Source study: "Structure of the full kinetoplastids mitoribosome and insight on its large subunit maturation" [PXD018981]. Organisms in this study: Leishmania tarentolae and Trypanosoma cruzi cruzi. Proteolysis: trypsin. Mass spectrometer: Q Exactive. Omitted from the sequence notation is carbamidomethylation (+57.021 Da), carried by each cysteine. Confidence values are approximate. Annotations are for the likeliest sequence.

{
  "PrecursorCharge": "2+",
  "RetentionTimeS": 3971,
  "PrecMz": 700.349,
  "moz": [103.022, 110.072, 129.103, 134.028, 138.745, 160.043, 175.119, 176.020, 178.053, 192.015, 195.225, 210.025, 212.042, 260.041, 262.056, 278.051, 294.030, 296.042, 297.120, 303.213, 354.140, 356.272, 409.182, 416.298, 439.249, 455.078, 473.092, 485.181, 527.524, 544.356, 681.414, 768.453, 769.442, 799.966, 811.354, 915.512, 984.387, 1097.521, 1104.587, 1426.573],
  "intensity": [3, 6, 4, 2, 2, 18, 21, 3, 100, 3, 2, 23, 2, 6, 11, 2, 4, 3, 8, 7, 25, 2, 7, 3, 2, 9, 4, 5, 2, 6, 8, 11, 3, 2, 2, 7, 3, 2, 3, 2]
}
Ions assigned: b4 (354.14) | y1 (175.12) | y6 (768.45) | b3 (297.12) | y5 (681.41) | y7 (915.51) | y2 (303.21) | y4 (544.36) | Imm-H (110.07) | b5 (485.18) | y3 (416.30)
Proposed sequence: (-17.03)-QGQGMFSHQLKR
Chance of being right: 0.99
Calculated monoisotopic mass: 1398.6827 Da | Share of listed intensity explained: 32% | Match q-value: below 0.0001 | Precursor neutral mass: 1398.683 Da | Residues the ladder does not order: Q1-Q3